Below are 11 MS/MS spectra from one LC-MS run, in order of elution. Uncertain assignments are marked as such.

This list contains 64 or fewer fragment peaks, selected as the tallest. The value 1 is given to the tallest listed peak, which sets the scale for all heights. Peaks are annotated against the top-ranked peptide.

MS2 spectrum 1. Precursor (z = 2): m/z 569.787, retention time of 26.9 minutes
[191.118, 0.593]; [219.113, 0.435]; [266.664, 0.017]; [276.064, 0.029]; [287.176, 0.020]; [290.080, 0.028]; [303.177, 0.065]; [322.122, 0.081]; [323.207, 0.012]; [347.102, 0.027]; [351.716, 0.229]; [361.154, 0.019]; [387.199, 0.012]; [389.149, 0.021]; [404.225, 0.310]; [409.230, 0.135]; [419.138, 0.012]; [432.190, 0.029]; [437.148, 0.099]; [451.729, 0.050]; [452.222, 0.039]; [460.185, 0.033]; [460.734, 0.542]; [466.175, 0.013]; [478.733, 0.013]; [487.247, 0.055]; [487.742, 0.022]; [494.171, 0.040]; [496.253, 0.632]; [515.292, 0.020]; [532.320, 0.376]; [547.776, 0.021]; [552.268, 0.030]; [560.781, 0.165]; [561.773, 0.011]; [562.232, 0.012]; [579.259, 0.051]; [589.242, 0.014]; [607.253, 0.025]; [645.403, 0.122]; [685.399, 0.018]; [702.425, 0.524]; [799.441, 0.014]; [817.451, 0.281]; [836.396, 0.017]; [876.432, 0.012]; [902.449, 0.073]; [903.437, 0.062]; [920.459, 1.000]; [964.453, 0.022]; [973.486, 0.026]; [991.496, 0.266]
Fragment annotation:
| m/z | ion |
|---|---|
| 303.18 | y2 +QR |
| 404.23 | y3 +T |
| 532.32 | y4 +K |
| 645.40 | y5 +L |
| 323.21 | y5 2+ |
| 702.43 | y6 +G |
| 351.72 | y6 2+ |
| 817.45 | y7 +D |
| 409.23 | y7 2+ |
| 920.46 | y8 +C |
| 460.73 | y8 2+ |
| 991.50 | y9 +A |
| 496.25 | y9 2+ |
| 219.11 | b2 +FA |
| 322.12 | b3 +C |
| 437.15 | b4 +D |
| 494.17 | b5 +G |
| 607.25 | b6 +L |
| 836.40 | b8 +KT |
| 964.45 | b9 +Q |
| 387.20 | y3-NH3 |
| 515.29 | y4-NH3 |
| 685.40 | y6-NH3 |
| 799.44 | y7-H2O |
| 902.45 | y8-H2O |
| 903.44 | y8-NH3 |
| 451.73 | y8-H2O 2+ |
| 452.22 | y8-NH3 2+ |
| 973.49 | y9-H2O |
| 487.25 | y9-H2O 2+ |
| 487.74 | y9-NH3 2+ |
| 419.14 | b4-H2O |
| 589.24 | b6-H2O |
| 191.12 | a2 |
| 466.18 | a5 |
| 579.26 | a6 |
| 560.78 | precursor-H2O 2+ |
| 276.06 | internal CDG |
| 290.08 | internal ACD |
| 347.10 | internal ACDG |
| 389.15 | internal CDGL |
Top hit: FACDGLKTQR
Certainty: firm
Mods: none
From protein: NADH-ubiquinone oxidoreductase 78 kDa subunit, mitochondrial (CTHT_0005960, G0RYA1)
Residues: 304-313
Precursor neutral mass: 1137.559 Da
Order taken from the database: none

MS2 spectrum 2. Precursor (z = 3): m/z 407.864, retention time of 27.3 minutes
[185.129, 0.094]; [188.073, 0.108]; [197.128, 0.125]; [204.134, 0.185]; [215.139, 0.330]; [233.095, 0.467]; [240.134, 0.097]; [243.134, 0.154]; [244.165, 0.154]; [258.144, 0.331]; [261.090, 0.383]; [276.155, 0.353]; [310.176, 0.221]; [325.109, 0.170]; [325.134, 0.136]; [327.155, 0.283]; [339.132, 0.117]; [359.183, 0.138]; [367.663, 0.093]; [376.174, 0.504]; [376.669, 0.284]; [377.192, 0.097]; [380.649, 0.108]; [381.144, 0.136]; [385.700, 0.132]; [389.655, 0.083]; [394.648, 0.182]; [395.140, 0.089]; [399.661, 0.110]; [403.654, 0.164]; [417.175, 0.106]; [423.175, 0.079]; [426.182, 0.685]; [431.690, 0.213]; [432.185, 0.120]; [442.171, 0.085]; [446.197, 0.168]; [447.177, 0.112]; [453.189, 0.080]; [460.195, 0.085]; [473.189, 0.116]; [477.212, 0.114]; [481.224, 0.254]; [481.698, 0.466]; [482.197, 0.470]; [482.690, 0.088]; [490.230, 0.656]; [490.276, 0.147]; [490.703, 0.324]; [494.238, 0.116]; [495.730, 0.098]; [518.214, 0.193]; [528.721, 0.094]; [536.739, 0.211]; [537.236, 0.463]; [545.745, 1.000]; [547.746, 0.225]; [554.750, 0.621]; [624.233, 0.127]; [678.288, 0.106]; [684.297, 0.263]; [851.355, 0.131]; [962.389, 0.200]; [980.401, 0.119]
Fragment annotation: -
Top hit: unassigned
Precursor neutral mass: 1220.570 Da

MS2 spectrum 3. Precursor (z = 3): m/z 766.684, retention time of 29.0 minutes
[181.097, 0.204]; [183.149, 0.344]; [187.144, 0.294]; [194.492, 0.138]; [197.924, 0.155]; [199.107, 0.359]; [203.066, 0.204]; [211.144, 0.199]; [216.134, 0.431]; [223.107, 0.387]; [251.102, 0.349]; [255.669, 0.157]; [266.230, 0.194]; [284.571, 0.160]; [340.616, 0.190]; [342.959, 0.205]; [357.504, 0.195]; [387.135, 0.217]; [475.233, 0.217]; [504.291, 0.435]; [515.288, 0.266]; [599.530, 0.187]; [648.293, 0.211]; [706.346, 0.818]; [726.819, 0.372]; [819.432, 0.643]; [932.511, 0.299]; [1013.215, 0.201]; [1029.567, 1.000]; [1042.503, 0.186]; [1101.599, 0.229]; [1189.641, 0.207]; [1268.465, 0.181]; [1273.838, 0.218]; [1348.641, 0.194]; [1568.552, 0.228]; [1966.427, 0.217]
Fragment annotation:
| m/z | ion |
|---|---|
| 504.29 | y5 |
| 706.35 | y7 +SD |
| 819.43 | y8 +L |
| 932.51 | y9 +L |
| 1029.57 | y10 +P |
| 515.29 | y10 2+ |
| 251.10 | b2 +YS |
| 1268.47 | b14 |
| 223.11 | a2 |
| 183.15 | internal PL-CO |
| 203.07 | internal SD |
| 211.14 | internal PL |
Top hit: YSDGGGSAGNSDEAPLLSDGSGKR as its M+1 isotope
Certainty: good
Mods: none
From protein: Phospholipid-transporting ATPase (CTHT_0067650, G0SGU9)
Residues: 148-171
Precursor neutral mass: 2297.030 Da (M+1 peak)
Order taken from the database: Y1-S2, D3-A14, S18-D19, G20-R24

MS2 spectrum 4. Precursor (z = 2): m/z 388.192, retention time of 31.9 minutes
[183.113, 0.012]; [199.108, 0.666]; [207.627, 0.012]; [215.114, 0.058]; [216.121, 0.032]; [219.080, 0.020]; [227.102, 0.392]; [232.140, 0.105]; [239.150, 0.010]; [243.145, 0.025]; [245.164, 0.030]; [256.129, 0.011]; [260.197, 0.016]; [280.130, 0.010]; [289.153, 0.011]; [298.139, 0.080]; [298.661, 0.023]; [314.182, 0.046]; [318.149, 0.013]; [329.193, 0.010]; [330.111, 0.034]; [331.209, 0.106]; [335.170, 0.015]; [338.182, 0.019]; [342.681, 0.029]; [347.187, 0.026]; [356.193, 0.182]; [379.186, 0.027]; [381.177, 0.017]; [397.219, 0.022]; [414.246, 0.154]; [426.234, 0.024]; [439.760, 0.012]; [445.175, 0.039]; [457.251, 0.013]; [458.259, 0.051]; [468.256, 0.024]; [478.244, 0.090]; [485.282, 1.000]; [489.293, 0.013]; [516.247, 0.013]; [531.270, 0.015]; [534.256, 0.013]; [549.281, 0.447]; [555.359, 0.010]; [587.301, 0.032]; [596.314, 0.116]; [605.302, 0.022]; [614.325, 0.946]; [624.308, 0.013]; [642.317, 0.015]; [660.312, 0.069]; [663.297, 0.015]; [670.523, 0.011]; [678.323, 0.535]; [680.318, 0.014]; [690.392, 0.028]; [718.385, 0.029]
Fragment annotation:
| m/z | ion |
|---|---|
| 232.14 | y2 +GR |
| 331.21 | y3 +V |
| 478.24 | y4 +M[Oxidation] |
| 549.28 | y5 +A |
| 678.32 | y6 +E |
| 227.10 | b2 +PE |
| 298.14 | b3 +A |
| 445.18 | b4 +M[Oxidation] |
| 215.11 | y2-NH3 |
| 314.18 | y3-NH3 |
| 414.25 | y4-CH4SO |
| 485.28 | y5-CH4SO |
| 614.33 | y6-CH4SO |
| 660.31 | y6-H2O |
| 280.13 | b3-H2O |
| 381.18 | b4-CH4SO |
| 199.11 | a2 |
| 356.19 | precursor-CH4SO 2+ |
| 379.19 | precursor-H2O 2+ |
| 219.08 | internal AM[Oxidation] |
| 318.15 | internal AM[Oxidation]V |
Top hit: PEAM[Oxidation]VGR
Certainty: firm
Mods: oxidation on M4
From protein: NADH dehydrogenase (Ubiquinone)-like protein (CTHT_0000410, G0RXU4)
Residues: 34-40
Precursor neutral mass: 774.369 Da
Termini: one end was not made by the enzyme
Order taken from the database: G6-R7

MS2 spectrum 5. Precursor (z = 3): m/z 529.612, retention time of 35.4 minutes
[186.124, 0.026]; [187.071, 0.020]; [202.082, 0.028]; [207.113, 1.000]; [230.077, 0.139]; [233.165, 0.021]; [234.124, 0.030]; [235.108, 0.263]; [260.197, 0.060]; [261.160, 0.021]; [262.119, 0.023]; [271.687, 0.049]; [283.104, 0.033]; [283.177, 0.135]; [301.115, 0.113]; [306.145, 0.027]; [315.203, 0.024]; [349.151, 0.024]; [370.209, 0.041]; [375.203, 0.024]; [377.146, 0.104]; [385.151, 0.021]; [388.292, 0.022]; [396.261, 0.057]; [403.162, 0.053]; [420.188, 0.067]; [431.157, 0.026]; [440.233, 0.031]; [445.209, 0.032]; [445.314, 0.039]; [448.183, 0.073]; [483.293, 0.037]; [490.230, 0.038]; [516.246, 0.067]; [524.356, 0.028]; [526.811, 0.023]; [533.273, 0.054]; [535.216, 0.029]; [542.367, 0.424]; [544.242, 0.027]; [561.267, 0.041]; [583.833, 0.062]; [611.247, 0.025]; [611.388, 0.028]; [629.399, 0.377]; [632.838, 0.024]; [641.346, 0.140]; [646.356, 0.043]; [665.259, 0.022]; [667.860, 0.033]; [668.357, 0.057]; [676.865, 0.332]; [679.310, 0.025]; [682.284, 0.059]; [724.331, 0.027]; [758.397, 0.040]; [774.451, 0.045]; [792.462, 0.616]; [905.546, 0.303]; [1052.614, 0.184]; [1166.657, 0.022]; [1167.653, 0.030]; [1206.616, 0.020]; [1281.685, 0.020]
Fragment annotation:
| m/z | ion |
|---|---|
| 260.20 | y2 +LK |
| 388.29 | y3 +K |
| 445.31 | y4 +G |
| 542.37 | y5 +P |
| 271.69 | y5 2+ |
| 629.40 | y6 +S |
| 315.20 | y6 2+ |
| 792.46 | y7 +Y |
| 905.55 | y8 +L |
| 1052.61 | y9 +F |
| 526.81 | y9 2+ |
| 1166.66 | y10 +N |
| 583.83 | y10 2+ |
| 1281.69 | y11 +N[Deamidated] |
| 641.35 | y11 2+ |
| 676.87 | y12 2+ +A |
| 758.40 | y13 2+ +Y |
| 235.11 | b2 +AY |
| 306.15 | b3 +A |
| 535.22 | b5 +N[Deamidated]N |
| 682.28 | b6 +F |
| 611.39 | y6-H2O |
| 774.45 | y7-H2O |
| 632.84 | y11-NH3 2+ |
| 667.86 | y12-H2O 2+ |
| 668.36 | y12-NH3 2+ |
| 403.16 | b4-H2O |
| 665.26 | b6-NH3 |
| 207.11 | a2 |
| 186.12 | internal GK |
| 187.07 | internal AN[Deamidated] |
| 202.08 | internal N[Deamidated]N-CO |
| 230.08 | internal N[Deamidated]N |
| 233.17 | internal FL-CO |
| 234.12 | internal NF-CO |
| 261.16 | internal FL |
| 262.12 | internal NF |
| 283.18 | internal PGK |
| 301.12 | internal AN[Deamidated]N |
| 370.21 | internal SPGK |
| 375.20 | internal NFL |
| 377.15 | internal N[Deamidated]NF |
| 396.26 | internal PGKL |
| 448.18 | internal AN[Deamidated]NF |
| 490.23 | internal N[Deamidated]NFL |
| 1167.65 | y10 13C |
Top hit: AYAN[Deamidated]NFLYSPGKLK
Certainty: good
Other possibilities: AYANN[Deamidated]FLYSPGKLK [speculative]
Mods: deamidation on N4
From protein: NADH dehydrogenase [ubiquinone] iron-sulfur protein 4, mitochondrial (CTHT_0039340, G0S3Y7)
Residues: 192-205
Precursor neutral mass: 1585.814 Da
Order taken from the database: L13-K14

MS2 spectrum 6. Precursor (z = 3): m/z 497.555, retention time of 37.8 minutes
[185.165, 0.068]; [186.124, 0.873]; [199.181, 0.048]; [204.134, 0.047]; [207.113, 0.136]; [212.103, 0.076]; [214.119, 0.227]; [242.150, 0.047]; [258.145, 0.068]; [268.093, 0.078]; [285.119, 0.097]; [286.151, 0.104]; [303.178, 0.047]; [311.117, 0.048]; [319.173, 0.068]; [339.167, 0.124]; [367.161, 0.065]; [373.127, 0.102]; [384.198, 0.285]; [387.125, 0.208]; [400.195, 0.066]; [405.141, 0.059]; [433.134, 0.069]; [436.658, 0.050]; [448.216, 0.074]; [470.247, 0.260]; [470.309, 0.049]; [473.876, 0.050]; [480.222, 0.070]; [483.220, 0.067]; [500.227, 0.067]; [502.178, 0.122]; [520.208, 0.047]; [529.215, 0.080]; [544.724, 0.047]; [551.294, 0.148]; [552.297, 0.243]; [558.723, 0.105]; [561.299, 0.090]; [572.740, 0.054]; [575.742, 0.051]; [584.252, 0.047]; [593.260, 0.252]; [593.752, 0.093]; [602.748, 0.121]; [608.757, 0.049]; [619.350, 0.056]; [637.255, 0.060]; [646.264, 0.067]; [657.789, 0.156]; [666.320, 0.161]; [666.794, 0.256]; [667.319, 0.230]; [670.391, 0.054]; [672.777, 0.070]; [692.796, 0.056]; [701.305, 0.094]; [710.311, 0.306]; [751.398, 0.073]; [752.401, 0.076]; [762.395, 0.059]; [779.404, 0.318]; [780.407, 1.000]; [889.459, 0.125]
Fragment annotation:
| m/z | ion |
|---|---|
| 619.35 | y5 |
| 500.23 | y9 2+ |
| 593.26 | y11 2+ +GE |
| 666.79 | y12 2+ +F |
| 710.31 | y13 2+ +S |
| 473.88 | y13 3+ |
| 258.15 | y2-H2O |
| 584.25 | y11-H2O 2+ |
| 657.79 | y12-H2O 2+ |
| 701.31 | y13-H2O 2+ |
Top hit: ASFGEGGEVMLVEK + a calcium ion in place of two protons (+37.947 Da) (site open)
Certainty: tentative
Precursor neutral mass: 1489.643 Da

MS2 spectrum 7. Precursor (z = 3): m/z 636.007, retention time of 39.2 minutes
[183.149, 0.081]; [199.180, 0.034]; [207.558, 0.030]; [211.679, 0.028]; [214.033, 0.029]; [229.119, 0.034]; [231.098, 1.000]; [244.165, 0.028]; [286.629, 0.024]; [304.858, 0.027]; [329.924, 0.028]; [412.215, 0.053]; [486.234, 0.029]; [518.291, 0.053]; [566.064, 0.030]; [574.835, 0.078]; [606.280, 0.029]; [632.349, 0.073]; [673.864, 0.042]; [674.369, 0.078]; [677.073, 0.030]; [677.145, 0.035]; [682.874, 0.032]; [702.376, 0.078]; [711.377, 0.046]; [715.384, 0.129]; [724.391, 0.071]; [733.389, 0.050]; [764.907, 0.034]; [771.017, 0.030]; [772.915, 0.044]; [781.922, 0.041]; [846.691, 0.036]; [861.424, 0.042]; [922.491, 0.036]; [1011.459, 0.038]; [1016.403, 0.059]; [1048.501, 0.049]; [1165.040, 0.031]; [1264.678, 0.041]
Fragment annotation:
| m/z | ion |
|---|---|
| 231.10 | y2 +PD |
| 412.22 | b7 2+ |
| 922.49 | b8 +V |
| 518.29 | b9 2+ +L |
| 574.84 | b10 2+ +L |
| 632.35 | b11 2+ +D |
| 682.87 | b12 2+ +T |
| 733.39 | b13 2+ +T |
| 781.92 | b14 2+ +P |
| 673.86 | b12-H2O 2+ |
| 724.39 | b13-H2O 2+ |
| 772.92 | b14-H2O 2+ |
| 229.12 | internal LD |
Top hit: KPAFNQHVLLDTTPLPD
Certainty: firm
Mods: none
From protein: NADH-ubiquinone oxidoreductase (CTHT_0010950, G0S0R3)
Residues: 5-21
Precursor neutral mass: 1904.999 Da
Termini: one end was not made by the enzyme
Order taken from the database: K1-H7, P16-D17

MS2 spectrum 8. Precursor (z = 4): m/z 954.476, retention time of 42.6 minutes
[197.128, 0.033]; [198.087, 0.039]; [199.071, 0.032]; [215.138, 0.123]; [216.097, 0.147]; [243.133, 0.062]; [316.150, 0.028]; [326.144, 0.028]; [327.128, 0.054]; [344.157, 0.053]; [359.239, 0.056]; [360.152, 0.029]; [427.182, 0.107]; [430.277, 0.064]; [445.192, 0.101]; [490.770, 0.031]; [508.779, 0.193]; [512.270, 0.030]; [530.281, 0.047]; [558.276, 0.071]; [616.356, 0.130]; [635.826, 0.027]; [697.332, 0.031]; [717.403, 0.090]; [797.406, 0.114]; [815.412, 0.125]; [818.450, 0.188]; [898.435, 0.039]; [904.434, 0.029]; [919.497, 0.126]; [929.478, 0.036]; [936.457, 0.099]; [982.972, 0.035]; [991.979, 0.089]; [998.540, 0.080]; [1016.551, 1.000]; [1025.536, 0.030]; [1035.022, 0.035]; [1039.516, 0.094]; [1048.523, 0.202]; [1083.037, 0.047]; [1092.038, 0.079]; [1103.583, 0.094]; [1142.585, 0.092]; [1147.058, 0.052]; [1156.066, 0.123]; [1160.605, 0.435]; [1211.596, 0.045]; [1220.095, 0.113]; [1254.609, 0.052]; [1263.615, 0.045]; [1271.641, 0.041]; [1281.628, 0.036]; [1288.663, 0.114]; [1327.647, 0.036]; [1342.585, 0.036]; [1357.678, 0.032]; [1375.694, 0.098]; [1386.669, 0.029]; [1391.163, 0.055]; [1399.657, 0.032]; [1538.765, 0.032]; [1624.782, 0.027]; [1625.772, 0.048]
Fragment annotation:
| m/z | ion |
|---|---|
| 359.24 | y3 +ALR |
| 430.28 | y4 +A |
| 616.36 | y5 +W |
| 717.40 | y6 +T |
| 818.45 | y7 +T |
| 919.50 | y8 +T |
| 1016.55 | y9 +P |
| 508.78 | y9 2+ |
| 1103.58 | y10 +S |
| 1160.61 | y11 +G |
| 1288.66 | y12 +Q |
| 1375.69 | y13 +S |
| 243.13 | b2 +EL |
| 445.19 | b4 +SD |
| 558.28 | b5 +I |
| 815.41 | b7 +KE |
| 991.98 | b17 2+ |
| 1048.52 | b18 2+ +L |
| 1092.04 | b19 2+ +S |
| 1156.07 | b20 2+ +Q |
| 1220.10 | b21 2+ +Q |
| 1263.62 | b22 2+ +S |
| 1327.65 | b23 2+ +Q |
| 904.43 | b24 3+ +G |
| 1399.66 | b25 2+ +S |
| 998.54 | y9-H2O |
| 1142.59 | y11-H2O |
| 1271.64 | y12-NH3 |
| 635.83 | y12-H2O 2+ |
| 1357.68 | y13-H2O |
| 427.18 | b4-H2O |
| 797.41 | b7-H2O |
| 982.97 | b17-H2O 2+ |
| 1039.52 | b18-H2O 2+ |
| 1083.04 | b19-H2O 2+ |
| 1147.06 | b20-H2O 2+ |
| 1254.61 | b22-H2O 2+ |
| 1391.16 | b25-NH3 2+ |
| 215.14 | a2 |
| 530.28 | a5 |
| 198.09 | internal SQ-H2O |
| 216.10 | internal SQ |
| 316.15 | internal LSD |
| 326.14 | internal SQQ-H2O |
| 344.16 | internal SQQ |
| 360.15 | internal SQGS |
Top hit: ELSDIKEPLADDEEERLLSQQSQGSPTTTWAALR as its M+1 isotope
Certainty: firm
Mods: none
From protein: Peroxin 22-like protein (CTHT_0007180, G0RYM1)
Residues: 68-101
Precursor neutral mass: 3813.875 Da (M+1 peak)
Order taken from the database: E1-L2, S3-D4, K6-E7, P8-L17, A32-R34

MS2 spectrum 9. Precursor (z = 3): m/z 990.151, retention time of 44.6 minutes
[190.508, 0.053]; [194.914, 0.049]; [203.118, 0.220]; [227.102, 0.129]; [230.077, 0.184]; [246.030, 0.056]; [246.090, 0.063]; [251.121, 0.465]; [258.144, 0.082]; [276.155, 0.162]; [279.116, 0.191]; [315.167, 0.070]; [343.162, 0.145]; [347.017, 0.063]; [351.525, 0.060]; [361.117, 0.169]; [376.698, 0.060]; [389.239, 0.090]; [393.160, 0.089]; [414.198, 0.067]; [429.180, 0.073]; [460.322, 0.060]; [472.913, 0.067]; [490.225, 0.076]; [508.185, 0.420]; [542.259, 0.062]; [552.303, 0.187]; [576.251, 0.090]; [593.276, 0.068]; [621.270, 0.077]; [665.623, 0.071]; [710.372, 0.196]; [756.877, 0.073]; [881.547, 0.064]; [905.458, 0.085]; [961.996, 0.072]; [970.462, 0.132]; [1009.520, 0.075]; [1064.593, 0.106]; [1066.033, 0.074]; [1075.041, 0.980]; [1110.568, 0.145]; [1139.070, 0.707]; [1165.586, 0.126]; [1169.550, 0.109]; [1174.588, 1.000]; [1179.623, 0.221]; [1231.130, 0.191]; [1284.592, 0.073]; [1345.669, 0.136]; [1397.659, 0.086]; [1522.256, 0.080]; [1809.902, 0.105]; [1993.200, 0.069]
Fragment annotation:
| m/z | ion |
|---|---|
| 276.16 | y2 +EK |
| 389.24 | y3 +L |
| 552.30 | y4 +Y |
| 710.37 | y6 +GT |
| 1064.59 | y9 +LQI |
| 1179.62 | y10 +D |
| 1809.90 | y17 |
| 905.46 | y17 2+ |
| 962.00 | y18 2+ +L |
| 1075.04 | y20 2+ +PE |
| 1110.57 | y21 2+ +A |
| 1139.07 | y22 2+ +G |
| 1174.59 | y23 2+ +A |
| 1231.13 | y24 2+ +I |
| 1345.67 | y26 2+ +ND |
| 279.12 | b2 +FM |
| 393.16 | b3 +N |
| 508.19 | b4 +D |
| 621.27 | b5 +I |
| 258.14 | y2-H2O |
| 1066.03 | y20-H2O 2+ |
| 1165.59 | y23-H2O 2+ |
| 251.12 | a2 |
| 593.28 | a5 |
| 227.10 | internal PE |
| 230.08 | internal ND |
| 246.09 | internal MN |
| 343.16 | internal NDI |
| 361.12 | internal MND |
| 414.20 | internal NDIA |
Top hit: FMNDIAGAPELGSTGRGN[Deamidated]DLQIGTYLEK
Certainty: good
Mods: deamidation on N18
From protein: NADH-ubiquinone oxidoreductase 78 kDa subunit, mitochondrial (CTHT_0005960, G0RYA1)
Residues: 197-224
Precursor neutral mass: 2967.431 Da
Order taken from the database: F1-M2, P9-E10, G12-N18, L20-I22, G23-T24, E27-K28

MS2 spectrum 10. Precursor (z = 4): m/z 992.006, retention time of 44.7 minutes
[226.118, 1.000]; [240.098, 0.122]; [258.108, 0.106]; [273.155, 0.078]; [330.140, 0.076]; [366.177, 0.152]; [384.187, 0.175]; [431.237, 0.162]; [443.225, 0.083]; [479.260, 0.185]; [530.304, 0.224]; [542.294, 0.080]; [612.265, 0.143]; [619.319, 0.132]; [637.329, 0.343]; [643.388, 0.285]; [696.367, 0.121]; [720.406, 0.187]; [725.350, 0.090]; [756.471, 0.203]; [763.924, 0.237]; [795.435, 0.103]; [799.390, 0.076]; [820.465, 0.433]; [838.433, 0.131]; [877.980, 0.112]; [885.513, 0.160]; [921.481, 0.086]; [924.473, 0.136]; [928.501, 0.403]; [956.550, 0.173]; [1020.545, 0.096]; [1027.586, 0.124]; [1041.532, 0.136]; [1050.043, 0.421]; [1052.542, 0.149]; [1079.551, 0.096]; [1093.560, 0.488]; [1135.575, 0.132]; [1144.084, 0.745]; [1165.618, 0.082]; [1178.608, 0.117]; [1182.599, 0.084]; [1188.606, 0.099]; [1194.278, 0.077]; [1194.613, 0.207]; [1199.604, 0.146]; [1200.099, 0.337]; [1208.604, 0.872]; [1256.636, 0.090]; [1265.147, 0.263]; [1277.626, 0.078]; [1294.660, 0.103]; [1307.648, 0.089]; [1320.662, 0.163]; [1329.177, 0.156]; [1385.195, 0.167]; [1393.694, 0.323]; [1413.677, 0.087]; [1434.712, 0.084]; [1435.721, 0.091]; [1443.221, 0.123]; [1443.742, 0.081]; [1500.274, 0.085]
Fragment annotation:
| m/z | ion |
|---|---|
| 431.24 | y3 +QQR |
| 530.30 | y4 +V |
| 643.39 | y5 +L |
| 756.47 | y6 +L |
| 885.51 | y7 +E |
| 956.55 | y8 +A |
| 1027.59 | y9 +A |
| 720.41 | y12 2+ +RQQ |
| 763.92 | y13 2+ +S |
| 820.47 | y14 2+ +I |
| 877.98 | y15 2+ +D |
| 928.50 | y16 2+ +T |
| 1050.04 | y18 2+ +NE |
| 1093.56 | y19 2+ +S |
| 1144.08 | y20 2+ +T |
| 1208.60 | y21 2+ +E |
| 1265.15 | y22 2+ +L |
| 1329.18 | y23 2+ +Q |
| 1393.69 | y24 2+ +E |
| 1443.22 | y25 2+ +V |
| 1194.28 | y32 3+ |
| 384.19 | b4 |
| 637.33 | b7 +PGV |
| 1079.55 | b11 |
| 1178.61 | b12 +V |
| 1307.65 | b13 +E |
| 1435.72 | b14 +Q |
| 1041.53 | y18-NH3 2+ |
| 1135.58 | y20-NH3 2+ |
| 1199.60 | y21-H2O 2+ |
| 1200.10 | y21-NH3 2+ |
| 1256.64 | y22-NH3 2+ |
| 1320.66 | y23-NH3 2+ |
| 1385.20 | y24-NH3 2+ |
| 1434.71 | y25-NH3 2+ |
| 366.18 | b4-H2O |
| 619.32 | b7-H2O |
| 226.12 | internal PQ |
| 240.10 | internal EQ-H2O |
| 258.11 | internal EQ |
| 330.14 | internal SQN |
| 443.23 | internal SQNL |
| 479.26 | internal PQPGV |
| 1194.61 | y32 3+ 13C |
Top hit: GTPQPGVSQNLVEQLETSNETDISRQQAAELLVQQR as its M+1 isotope
Certainty: firm
Mods: none
From protein: MICOS complex subunit mic19 (CTHT_0012250, G0S140)
Residues: 18-53
Precursor neutral mass: 3963.995 Da (M+1 peak)
Order taken from the database: G1-Q4, P5-V7, S8-L11, N19-E20, R25-Q27, Q34-R36

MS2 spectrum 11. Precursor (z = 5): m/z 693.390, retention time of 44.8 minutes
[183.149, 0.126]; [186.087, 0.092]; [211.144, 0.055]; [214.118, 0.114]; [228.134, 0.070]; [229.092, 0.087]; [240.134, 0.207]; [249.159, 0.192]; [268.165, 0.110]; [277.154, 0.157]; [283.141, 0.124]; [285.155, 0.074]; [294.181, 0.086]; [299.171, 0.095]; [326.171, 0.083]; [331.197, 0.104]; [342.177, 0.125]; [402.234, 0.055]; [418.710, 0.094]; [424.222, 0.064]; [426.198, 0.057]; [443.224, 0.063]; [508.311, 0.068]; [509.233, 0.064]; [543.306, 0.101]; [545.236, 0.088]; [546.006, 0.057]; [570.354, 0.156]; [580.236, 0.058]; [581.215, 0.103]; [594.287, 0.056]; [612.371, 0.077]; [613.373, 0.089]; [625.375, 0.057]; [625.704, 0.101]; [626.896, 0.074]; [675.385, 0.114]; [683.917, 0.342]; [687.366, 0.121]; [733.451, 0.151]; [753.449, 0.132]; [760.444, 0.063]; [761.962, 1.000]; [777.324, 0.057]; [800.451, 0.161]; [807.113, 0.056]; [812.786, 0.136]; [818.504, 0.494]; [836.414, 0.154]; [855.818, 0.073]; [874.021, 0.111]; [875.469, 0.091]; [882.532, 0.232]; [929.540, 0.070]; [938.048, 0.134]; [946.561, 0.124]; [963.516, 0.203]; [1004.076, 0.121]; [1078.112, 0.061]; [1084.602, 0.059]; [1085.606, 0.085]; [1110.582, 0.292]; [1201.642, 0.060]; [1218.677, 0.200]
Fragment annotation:
| m/z | ion |
|---|---|
| 570.35 | y10 2+ |
| 626.90 | y11 2+ +I |
| 683.92 | y12 2+ +N |
| 733.45 | y13 2+ +V |
| 761.96 | y14 2+ +G |
| 508.31 | y14 3+ |
| 818.50 | y15 2+ +L |
| 546.01 | y15 3+ |
| 882.53 | y16 2+ +Q |
| 946.56 | y17 2+ +Q |
| 1004.08 | y18 2+ +D |
| 1218.68 | y22 2+ |
| 812.79 | y22 3+ |
| 443.22 | b5 |
| 753.45 | y14-NH3 2+ |
| 874.02 | y16-NH3 2+ |
| 938.05 | y17-NH3 2+ |
| 240.13 | b3-H2O |
| 426.20 | b5-NH3 |
| 186.09 | internal NA |
| 214.12 | internal VN |
| 228.13 | internal LN |
| 229.09 | internal NN |
| 283.14 | internal PAN |
| 285.16 | internal VNA |
| 299.17 | internal NAL |
| 342.18 | internal LNN |
| 545.24 | internal PANFD |
Top hit: ASVNALNNLKPANFDQQLGVNIIKNAITRPAR as its M+2 isotope
Certainty: good
Mods: none
From protein: Mitochondrial heat shock protein 60-like protein (CTHT_0006080, G0RYB3)
Residues: 449-480
Precursor neutral mass: 3461.914 Da (M+2 peak)
Order taken from the database: A1-A5, L6-K10, P11-F14, I23-R32

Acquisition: The specimen is from Thermochaetoides thermophila. Mitochondrial complex I was purified from the thermophilic fungus Chaetomium thermophilum for a cryo-EM structure study. A single proteomic run checks the protein composition of the purified complex. Sample conditions: material: purified mitochondrial complex I. The sample was digested using trypsin. MS/MS on Orbitrap Fusion Lumos, fragmentation by HCD.